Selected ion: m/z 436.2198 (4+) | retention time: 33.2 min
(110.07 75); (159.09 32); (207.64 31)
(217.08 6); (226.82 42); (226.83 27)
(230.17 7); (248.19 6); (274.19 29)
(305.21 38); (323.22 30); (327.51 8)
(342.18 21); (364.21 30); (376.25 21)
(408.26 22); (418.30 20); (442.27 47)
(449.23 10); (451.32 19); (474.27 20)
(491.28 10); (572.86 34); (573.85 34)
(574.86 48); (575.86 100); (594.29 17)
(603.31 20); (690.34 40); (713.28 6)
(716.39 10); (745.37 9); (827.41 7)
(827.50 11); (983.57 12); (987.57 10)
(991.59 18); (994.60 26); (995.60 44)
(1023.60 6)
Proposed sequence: [TMTpro]-HWGETHSEAEVR
Confidence: near certain
Other candidates: none
Chemical formula: C69[13C]7H113N21[15N]2O24 | Error: -0.2 ppm | Bond coverage: 6 of 11 | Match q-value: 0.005 | Residues whose order the peaks leave open: W2-T5, A9-E10, V11-R12
Labelled peaks: 110.07 = imm. H, 159.09 = imm. W, 274.19 = y2, 305.21 = tag ion, 442.27 = b1, 449.23 = b5-H2O(2+), 474.27 = y4, 603.31 = y5, 690.34 = y6, 827.41 = y7

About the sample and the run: Digestion protease: trypsin. The instrument was Orbitrap Fusion Lumos.